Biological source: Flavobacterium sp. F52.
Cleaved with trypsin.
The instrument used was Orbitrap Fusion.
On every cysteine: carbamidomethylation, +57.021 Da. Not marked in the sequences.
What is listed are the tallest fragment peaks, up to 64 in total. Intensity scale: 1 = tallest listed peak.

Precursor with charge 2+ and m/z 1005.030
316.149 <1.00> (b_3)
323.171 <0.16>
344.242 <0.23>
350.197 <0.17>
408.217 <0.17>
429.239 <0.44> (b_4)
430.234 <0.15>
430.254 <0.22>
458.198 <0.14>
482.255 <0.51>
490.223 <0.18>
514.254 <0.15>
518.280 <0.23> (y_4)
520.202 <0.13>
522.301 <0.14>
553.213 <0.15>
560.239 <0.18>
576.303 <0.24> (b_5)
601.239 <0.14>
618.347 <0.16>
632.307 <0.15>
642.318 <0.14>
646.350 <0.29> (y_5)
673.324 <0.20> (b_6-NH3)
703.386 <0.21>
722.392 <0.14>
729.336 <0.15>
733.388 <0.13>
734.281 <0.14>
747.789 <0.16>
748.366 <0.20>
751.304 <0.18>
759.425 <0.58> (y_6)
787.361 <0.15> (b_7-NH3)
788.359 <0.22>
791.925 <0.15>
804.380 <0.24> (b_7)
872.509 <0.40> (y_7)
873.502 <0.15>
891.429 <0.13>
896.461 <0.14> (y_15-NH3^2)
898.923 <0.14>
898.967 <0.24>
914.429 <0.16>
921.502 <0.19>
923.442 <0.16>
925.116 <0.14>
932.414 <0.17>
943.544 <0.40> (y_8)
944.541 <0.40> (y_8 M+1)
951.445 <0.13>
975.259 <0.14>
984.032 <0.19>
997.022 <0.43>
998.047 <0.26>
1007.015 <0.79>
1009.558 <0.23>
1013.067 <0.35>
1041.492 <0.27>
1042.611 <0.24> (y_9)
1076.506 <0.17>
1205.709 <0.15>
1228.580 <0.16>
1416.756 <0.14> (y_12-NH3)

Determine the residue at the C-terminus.
Lysine, i.e. K.

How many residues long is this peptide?
Residue count: 17.

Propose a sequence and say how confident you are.
* SIDIFNNYVALLQEELK (99%)

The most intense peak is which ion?
You are looking at b_3 at m/z 316.149, which corresponds to the first 3 residues (SID), charge 1+.